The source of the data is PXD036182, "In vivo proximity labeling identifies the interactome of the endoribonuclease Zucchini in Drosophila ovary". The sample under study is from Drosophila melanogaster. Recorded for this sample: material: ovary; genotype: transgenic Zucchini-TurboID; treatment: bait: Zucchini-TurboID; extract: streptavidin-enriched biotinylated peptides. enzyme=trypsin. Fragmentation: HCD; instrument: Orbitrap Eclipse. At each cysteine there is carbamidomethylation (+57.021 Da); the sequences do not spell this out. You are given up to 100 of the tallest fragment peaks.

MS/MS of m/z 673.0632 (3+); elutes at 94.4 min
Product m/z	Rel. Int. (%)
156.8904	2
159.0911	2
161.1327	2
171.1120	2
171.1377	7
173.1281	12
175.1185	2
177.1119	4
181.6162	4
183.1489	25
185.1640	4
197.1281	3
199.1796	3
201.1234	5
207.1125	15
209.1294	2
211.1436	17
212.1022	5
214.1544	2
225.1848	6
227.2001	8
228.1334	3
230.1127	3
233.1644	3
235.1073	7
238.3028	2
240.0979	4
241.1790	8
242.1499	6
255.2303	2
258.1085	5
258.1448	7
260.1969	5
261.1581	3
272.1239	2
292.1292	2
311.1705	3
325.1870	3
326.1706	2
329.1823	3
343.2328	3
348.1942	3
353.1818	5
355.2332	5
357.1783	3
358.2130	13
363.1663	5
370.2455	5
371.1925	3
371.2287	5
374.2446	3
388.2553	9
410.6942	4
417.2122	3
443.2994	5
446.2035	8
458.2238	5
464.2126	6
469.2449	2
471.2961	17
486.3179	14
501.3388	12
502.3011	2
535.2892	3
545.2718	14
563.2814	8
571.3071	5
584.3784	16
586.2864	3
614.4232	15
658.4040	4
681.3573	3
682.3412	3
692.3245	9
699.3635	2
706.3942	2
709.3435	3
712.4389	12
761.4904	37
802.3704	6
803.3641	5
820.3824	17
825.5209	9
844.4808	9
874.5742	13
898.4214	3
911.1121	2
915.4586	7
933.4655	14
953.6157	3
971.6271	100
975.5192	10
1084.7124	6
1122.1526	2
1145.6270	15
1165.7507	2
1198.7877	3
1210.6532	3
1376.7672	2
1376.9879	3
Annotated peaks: 971.6271 y8; 761.4904 y6; 183.1489 internal LP-CO; 211.1436 internal LP; 820.3824 b7; 471.2961 internal LPLF; 584.3784 internal PLFLI; 207.1125 a2; 614.4232 y5; 545.2718 b5-H2O; 486.3179 y8++; 933.4655 b8; 874.5742 y7; 358.2130 internal PLF; 501.3388 y4; 173.1281 internal TV-CO; 712.4389 internal PLFLIQ; 388.2553 y3; 692.3245 b6; 563.2814 b5; 446.2035 b4-H2O; 235.1073 b2; 915.4586 b8-H2O; 802.3704 b7-H2O; 1084.7124 y9; 464.2126 b4; 242.1499 internal QL; 458.2238 internal QTVE; 201.1234 internal TV; 371.2287 y3-NH3; 258.1085 internal EQ; 363.1663 b3; 260.1969 y2; 370.2455 y3-H2O; 355.2332 internal QLL; 353.1818 internal EQL-H2O; 212.1022 internal QT-H2O; 240.0979 internal EQ-H2O; 311.1705 internal QTV-H2O; 535.2892 a5; 233.1644 internal LF-CO; 261.1581 internal LF; 374.2446 internal LFL; 357.1783 internal VEQ; 371.1925 internal EQL; 329.1823 internal QTV; 230.1127 internal QT; 292.1292 internal YQ; 214.1544 internal QL-CO; 502.3011 internal FLIQ
Sequences that fit: {"AYQTVEQLLPLFLIQLK": "secure"}
Modified residues: none | Elemental formula: C97H157N21O25 | Monoisotopic mass: 2016.1659 Da | Precursor mass error: +0.9 ppm | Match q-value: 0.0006 | Organism: Drosophila melanogaster | Termini: one end was not made by the enzyme | Order taken from the database: A1-Y2, L16-K17